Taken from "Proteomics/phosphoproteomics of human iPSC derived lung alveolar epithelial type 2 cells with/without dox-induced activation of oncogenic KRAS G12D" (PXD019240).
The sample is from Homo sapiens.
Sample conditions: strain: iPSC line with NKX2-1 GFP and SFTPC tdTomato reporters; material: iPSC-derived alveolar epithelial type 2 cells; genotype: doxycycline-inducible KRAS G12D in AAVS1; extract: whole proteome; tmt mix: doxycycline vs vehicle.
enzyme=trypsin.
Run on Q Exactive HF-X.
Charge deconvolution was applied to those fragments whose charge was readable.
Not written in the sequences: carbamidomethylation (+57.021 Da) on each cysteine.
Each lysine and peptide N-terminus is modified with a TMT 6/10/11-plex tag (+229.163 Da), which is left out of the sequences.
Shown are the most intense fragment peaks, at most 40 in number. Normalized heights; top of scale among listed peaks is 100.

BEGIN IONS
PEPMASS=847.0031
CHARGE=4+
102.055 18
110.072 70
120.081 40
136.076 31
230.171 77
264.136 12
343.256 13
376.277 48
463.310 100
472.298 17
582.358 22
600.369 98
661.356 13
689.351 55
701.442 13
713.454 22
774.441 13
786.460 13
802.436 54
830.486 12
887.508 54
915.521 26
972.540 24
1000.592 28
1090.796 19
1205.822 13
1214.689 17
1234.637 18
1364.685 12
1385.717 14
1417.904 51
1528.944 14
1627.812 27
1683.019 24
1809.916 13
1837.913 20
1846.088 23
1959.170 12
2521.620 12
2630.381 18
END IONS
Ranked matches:
1) VTGLTEGLVDVILYHQPDDKKK, 99%
Modifications: only the fixed ones; Calculated monoisotopic mass: 3383.9840 Da; Matched intensity: 44%; Backbone bonds with an ion: 12 of 21; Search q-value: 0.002; From protein: Isoform 2 of Heterogeneous nuclear ribonucleoprotein R (HNRNPR, O43390-2); Location: 269-290; Protein's organism: Homo sapiens; Stretches of unproven order: V1-T5, V9-D10, V11-I12, H15-Q16, P17-D18
Ions assigned:
102.055: E immonium
110.072: H immonium
136.076: Y immonium
230.171: intact tag
376.277: y1
701.442: b5
830.486: b6
887.508: b7
1000.592: b8
1090.796: y3
1205.822: y4
1214.689: b10
1417.904: y6
1528.944: y7-NH3
1683.019: y8
1846.088: y9
1959.170: y10